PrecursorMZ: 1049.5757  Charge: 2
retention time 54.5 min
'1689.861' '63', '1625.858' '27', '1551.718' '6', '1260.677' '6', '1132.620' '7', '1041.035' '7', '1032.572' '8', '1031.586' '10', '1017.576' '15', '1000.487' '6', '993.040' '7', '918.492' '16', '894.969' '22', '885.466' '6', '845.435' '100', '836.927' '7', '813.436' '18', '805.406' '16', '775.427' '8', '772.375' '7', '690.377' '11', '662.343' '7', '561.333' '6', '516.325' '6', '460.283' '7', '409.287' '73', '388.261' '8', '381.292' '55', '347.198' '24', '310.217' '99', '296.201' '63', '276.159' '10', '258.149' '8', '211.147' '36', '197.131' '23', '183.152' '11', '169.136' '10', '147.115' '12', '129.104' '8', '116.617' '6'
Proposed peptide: LPVVPANM[+15.9949]QTIIDETIAEK
Est. probability: 99%
Molecular formula: C92H156N22O31S
Theoretical neutral mass: 2097.1028 Da
Mass error: +16.2 ppm
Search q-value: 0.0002
Protein match: GMP reductase (guaC, A0A1D2KGK5)
Protein's organism: Brochothrix thermosphacta
Stretches of unproven order: P5-M8
Annotation: y(15)++ at 845.435 | b(3) at 310.217 | b(4) at 409.287 | internal PVV at 296.201 | y(15) at 1689.861 | a(4) at 381.292 | b(2) at 211.147 | y(15)-CH4SO at 1625.858 | y(3) at 347.198 | internal PV at 197.131 | y(16)++ at 894.969 | y(15)-CH4SO++ at 813.436 | y(7) at 805.406 | y(8) at 918.492 | prec-CH4SO++ at 1017.576 | y(1) at 147.115 | a(2) at 183.152 | y(6) at 690.377 | y(9) at 1031.586 | internal PV-CO at 169.136 | y(2) at 276.159 | y(2)-H2O at 258.149 | y(1)-H2O at 129.104 | y(10) at 1132.620 | y(18)++ at 993.040 | y(4) at 460.283 | y(15)-NH3++ at 836.927 | y(5) at 561.333 | y(11) at 1260.677

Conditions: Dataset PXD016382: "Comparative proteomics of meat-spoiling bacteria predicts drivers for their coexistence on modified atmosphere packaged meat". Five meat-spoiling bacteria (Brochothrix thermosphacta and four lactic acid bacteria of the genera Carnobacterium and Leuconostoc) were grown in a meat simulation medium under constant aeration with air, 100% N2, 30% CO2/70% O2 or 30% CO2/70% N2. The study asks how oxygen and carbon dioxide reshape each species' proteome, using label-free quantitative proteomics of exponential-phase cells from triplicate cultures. Sample conditions: material: bacterial cells; medium: meat simulation medium; time: exponential growth phase. The peptides result from digestion with trypsin. Precursors were fragmented using HCD; instrument: Q Exactive HF-X.